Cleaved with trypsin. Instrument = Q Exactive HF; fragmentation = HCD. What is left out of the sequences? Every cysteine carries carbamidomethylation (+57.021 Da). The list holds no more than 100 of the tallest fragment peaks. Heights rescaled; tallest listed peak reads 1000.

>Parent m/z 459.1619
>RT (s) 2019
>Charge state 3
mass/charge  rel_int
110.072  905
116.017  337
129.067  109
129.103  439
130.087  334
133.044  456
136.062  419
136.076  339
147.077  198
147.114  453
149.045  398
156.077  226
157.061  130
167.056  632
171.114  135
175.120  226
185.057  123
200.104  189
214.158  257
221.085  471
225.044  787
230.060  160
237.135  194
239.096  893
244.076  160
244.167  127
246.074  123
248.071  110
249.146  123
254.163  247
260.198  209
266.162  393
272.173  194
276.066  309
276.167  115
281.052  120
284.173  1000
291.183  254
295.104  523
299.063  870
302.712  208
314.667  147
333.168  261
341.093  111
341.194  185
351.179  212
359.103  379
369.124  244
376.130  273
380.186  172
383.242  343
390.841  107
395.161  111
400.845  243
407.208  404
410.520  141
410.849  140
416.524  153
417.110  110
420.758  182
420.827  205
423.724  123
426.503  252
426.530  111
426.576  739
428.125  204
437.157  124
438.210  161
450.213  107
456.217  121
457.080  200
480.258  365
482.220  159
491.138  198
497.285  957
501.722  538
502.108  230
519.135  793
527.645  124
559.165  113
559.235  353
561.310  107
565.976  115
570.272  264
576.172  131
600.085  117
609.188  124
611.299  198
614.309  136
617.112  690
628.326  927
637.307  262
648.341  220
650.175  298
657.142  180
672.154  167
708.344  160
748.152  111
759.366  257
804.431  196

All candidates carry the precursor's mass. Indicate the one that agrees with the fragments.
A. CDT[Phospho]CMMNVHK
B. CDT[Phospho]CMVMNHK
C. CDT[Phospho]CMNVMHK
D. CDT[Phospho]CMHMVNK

Answer A: CDT[Phospho]CMMNVHK.

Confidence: confident, 99%
Fragment ions: imm H at 110.072 | y(1)-H2O at 129.103 | y(1)-NH3 at 130.087 | a(1) at 133.044 | y(1) at 147.114 | a(2) at 248.071 | y(4)^2 at 249.146 | y(2)-H2O at 266.162 | b(2) at 276.066 | y(2) at 284.173 | y(5)^2 at 314.667 | int NVH at 351.179 | b(3)-H3PO4 at 359.103 | y(6)^2 at 380.186 | y(3) at 383.242 | prec-H3PO4^3 at 426.503 | b(3) at 457.080 | y(4)-NH3 at 480.258 | int MNVH at 482.220 | y(4) at 497.285 | y(8)-H3PO4^2 at 501.722 | b(4)-H3PO4 at 519.135 | y(9)-H3PO4^2 at 559.235 | y(5)-NH3 at 611.299 | b(4) at 617.112 | y(5) at 628.326 | b(5)-H3PO4 at 650.175 | b(5) at 748.152 | y(6) at 759.366